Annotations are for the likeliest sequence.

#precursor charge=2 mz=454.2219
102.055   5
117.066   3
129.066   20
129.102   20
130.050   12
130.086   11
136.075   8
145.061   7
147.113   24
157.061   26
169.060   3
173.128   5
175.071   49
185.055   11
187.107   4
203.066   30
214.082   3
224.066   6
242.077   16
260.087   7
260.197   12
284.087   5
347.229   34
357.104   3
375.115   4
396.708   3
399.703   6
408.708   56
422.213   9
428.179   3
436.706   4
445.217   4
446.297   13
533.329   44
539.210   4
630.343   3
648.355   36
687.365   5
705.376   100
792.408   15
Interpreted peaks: 147.11 y1+ +K; 260.20 y2+ +L; 347.23 y3+ +S; 446.30 y4+ +V; 533.33 y5+ +S; 648.36 y6+ +D; 705.38 y7+ +G; 792.41 y8+ +S; 396.71 y8++; 203.07 b2+ +N[Deamidated]S; 260.09 b3+ +G; 375.12 b4+ +D; 129.10 y1-H2O+; 130.09 y1-NH3+; 630.34 y6-H2O+; 687.37 y7-H2O+; 185.06 b2-H2O+; 242.08 b3-H2O+; 357.10 b4-H2O+; 175.07 a2+; 445.22 parent-H2O++; 117.07 int(SG-CO); 145.06 int(SG); 187.11 int(SV)
Proposed peptide: N[Deamidated]SGDSVSLK (confidence 99%)
Monoisotopic mass: 906.4294 Da | Precursor mass error: -0.2 ppm | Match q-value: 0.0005 | Measured neutral mass: 906.429 Da | Residues whose order the peaks leave open: none

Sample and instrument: The sample: material: cell lysate; treatment: vehicle (DMSO); time: 4 h. Protease for the digest: trypsin. The instrument in this experiment was Orbitrap Fusion.